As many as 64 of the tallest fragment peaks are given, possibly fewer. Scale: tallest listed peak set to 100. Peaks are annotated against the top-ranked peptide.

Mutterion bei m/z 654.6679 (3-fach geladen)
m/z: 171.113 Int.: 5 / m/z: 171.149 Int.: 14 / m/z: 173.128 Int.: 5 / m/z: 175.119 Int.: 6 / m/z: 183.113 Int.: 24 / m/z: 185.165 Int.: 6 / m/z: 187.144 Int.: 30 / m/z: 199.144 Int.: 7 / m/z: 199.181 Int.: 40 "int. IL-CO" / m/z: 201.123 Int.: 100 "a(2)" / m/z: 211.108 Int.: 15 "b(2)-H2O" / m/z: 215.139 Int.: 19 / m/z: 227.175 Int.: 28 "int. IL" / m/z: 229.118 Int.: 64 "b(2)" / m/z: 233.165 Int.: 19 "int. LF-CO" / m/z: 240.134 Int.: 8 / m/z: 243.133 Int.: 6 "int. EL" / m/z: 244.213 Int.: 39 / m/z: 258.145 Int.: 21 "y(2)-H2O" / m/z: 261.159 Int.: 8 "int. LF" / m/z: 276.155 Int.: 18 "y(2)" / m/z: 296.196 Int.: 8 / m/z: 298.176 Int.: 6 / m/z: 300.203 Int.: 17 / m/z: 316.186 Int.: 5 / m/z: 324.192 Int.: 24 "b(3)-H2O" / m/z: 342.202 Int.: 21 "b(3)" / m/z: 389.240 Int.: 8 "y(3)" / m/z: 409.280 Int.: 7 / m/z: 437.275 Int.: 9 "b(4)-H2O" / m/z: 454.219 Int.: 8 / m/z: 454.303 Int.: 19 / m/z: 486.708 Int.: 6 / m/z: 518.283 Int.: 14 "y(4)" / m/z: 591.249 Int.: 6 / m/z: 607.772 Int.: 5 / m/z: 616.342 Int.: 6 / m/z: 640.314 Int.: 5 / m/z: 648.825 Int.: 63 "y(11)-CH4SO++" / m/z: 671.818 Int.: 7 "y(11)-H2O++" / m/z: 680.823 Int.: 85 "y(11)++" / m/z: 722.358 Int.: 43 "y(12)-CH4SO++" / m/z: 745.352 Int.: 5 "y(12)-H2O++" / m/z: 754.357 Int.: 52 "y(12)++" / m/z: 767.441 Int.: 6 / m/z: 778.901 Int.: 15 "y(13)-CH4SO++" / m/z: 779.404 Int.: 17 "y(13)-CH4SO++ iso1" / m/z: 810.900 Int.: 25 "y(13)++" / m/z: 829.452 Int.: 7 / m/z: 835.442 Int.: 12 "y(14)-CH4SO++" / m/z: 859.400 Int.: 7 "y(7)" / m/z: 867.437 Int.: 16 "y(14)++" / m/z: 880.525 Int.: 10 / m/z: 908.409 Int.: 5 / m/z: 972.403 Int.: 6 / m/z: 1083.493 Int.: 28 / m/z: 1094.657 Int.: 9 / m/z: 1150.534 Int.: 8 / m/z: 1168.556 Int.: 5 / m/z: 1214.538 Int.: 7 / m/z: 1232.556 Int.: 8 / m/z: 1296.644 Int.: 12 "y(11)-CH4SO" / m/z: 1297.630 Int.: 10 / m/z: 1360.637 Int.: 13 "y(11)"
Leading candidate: EVILFPTM[Oxidation]RPEDELEK (confidence 99%)
Modified residues: oxidation on M8; Elemental formula: C87H140N20O29S; Monoisotopic mass: 1960.9816 Da; Error: +0.1 ppm; Intensity explained: 67%; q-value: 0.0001; Observed mass: 1960.982 Da
Likely interfering peptide: TITILNAQPPLK (2+), giving b(2) 215.139, b(3) 316.186, y(4) 454.303, y(7) 767.441, y(8) 880.525, y(10) 1094.657

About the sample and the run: The sample under study is from Entamoeba histolytica HM-1:IMSS. Sample conditions: strain: HM-1:IMSS; material: trophozoites; genotype: empty vector (pEhEx-HA mock); treatment: DSP crosslinking; medium: BIS medium; extract: anti-HA co-immunoprecipitation eluate. The proteins had been digested by trypsin. These spectra were measured on Orbitrap Fusion Lumos.